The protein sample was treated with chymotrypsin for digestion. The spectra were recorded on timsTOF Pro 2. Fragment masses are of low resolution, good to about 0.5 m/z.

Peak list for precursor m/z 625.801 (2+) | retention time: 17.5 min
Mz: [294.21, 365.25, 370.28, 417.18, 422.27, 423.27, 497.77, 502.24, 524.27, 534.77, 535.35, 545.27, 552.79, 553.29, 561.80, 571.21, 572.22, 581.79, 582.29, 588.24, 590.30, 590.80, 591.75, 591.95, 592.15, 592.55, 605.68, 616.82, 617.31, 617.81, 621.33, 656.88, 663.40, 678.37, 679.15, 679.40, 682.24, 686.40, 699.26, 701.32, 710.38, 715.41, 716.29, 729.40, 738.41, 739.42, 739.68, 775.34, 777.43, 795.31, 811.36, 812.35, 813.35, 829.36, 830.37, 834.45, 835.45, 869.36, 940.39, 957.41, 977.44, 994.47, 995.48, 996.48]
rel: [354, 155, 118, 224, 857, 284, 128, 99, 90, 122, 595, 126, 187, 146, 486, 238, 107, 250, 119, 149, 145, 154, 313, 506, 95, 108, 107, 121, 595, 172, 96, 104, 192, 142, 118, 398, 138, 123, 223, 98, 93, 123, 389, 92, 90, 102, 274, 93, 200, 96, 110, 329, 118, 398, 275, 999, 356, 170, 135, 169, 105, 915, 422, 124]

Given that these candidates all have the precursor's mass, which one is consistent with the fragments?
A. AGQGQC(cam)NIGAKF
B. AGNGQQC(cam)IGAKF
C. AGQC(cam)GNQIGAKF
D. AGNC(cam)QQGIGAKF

Option C. b and y ions matched: 11 for A, 9 for B, 16 for C and 10 for D.

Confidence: 99%
Identified fragments: 294.21 [y2], 365.25 [y3], 417.18 [b4], 422.27 [y4], 423.27 [y4 13C], 497.77 [y9^2], 535.35 [y5], 561.80 [y10^2], 571.21 [b6-17], 572.22 [b6-17 13C], 588.24 [b6], 590.30 [y11^2], 616.82 [precursor-18^2], 663.40 [y6], 699.26 [b7-17], 716.29 [b7], 777.43 [y7], 811.36 [b8-18], 812.35 [b8-17], 813.35 [b8-17 13C], 829.36 [b8], 830.37 [b8 13C], 834.45 [y8], 835.45 [y8 13C], 869.36 [b9-17], 940.39 [b10-17], 957.41 [b10], 977.44 [y9-17], 994.47 [y9], 995.48 [y9 13C]